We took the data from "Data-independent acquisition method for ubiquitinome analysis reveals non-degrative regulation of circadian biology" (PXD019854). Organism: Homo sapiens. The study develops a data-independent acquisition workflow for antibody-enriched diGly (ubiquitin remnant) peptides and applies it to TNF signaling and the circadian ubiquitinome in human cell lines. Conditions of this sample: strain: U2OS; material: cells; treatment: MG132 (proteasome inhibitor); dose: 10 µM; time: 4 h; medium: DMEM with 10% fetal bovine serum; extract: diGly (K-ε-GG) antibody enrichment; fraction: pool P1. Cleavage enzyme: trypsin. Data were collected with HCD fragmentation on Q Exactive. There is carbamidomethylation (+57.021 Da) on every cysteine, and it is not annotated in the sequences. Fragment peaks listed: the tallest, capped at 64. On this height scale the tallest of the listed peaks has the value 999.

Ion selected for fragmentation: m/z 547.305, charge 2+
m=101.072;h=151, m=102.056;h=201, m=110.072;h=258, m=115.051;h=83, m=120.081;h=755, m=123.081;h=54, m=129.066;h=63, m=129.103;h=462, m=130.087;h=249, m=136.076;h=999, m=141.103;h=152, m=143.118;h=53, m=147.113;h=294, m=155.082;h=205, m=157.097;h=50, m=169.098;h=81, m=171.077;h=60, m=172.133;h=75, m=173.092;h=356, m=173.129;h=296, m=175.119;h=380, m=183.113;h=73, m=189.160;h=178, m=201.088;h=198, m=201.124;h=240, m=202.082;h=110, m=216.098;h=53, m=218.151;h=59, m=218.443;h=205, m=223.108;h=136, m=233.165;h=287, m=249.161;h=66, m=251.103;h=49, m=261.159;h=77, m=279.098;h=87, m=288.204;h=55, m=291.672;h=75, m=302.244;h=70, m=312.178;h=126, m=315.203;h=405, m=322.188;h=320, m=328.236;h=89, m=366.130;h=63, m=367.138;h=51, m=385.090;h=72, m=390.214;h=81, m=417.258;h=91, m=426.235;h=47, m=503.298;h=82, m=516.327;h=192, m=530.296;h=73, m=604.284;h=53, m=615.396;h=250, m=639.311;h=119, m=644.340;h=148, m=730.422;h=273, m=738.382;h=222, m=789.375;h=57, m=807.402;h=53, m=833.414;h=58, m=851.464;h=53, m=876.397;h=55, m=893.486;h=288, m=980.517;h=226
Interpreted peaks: 175.119 y(1), 417.258 y(2), 516.327 y(3), 615.396 y(4), 730.422 y(5), 893.486 y(6), 980.517 y(7), 201.124 b(2), 183.113 b(2)-H2O, 173.129 a(2), 366.130 internal SYD, 136.076 Y immonium
Suggested sequence: ISYDVVK[GG]R
ID confidence: 99%
Could also be: none found
Calculated monoisotopic mass: 1092.5928 Da; Intensity explained: 31%; Cleavages seen: 7 of 7; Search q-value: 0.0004; Protein: Coatomer subunit gamma-2 (COPG2, Q9UBF2); Protein positions: 169-176; Precursor neutral mass: 1092.595 Da; Order not fixed by the main ion series: none